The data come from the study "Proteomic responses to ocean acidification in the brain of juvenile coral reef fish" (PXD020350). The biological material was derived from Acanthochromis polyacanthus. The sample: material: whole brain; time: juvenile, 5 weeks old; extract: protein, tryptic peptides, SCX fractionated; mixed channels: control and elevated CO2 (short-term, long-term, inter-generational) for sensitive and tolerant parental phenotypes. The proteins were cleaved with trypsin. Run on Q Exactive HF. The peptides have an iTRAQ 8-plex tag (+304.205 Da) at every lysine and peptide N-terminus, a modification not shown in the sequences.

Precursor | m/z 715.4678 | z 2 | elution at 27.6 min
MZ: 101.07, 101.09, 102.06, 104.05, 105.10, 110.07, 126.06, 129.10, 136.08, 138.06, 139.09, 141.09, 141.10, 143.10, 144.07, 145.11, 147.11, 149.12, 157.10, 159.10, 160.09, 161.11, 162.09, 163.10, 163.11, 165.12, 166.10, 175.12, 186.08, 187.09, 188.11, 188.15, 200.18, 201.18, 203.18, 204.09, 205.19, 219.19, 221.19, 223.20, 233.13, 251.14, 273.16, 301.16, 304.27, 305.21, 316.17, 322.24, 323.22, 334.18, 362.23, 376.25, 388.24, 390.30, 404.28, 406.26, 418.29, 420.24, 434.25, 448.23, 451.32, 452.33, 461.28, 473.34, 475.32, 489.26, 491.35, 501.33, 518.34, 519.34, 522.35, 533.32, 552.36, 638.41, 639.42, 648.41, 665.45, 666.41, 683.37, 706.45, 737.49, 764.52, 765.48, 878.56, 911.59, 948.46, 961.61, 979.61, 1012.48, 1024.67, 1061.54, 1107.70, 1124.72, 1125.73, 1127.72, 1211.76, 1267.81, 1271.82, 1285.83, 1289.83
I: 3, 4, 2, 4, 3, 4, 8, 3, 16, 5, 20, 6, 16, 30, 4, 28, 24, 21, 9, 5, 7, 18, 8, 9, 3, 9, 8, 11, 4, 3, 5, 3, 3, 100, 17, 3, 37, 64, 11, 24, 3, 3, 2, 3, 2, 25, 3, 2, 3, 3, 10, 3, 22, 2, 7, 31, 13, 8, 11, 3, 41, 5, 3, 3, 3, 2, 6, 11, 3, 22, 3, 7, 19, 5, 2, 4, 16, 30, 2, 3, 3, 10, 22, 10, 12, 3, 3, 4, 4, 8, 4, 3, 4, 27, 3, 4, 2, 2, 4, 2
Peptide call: TIFVLTK - 0.99
Modified residues: only the fixed ones; Formula: C54[13C]14H116N14[15N]2O16; Calculated mass: 1428.9166 Da; Precursor error: +3.1 ppm; Observed mass: 1428.921 Da; Stretches of unproven order: none
Interpreted peaks: 451.32 = y1, 406.26 = b1, 666.41 = b3, 305.21 = whole tag, 765.48 = b4, 519.34 = b2, 552.36 = y2, 665.45 = y3, 911.59 = y5, 501.33 = b2-H2O, 764.52 = y4, 878.56 = b5, 1024.67 = y6, 491.35 = a2, 638.41 = a3, 648.41 = b3-H2O, 979.61 = b6, 737.49 = a4, 961.61 = b6-H2O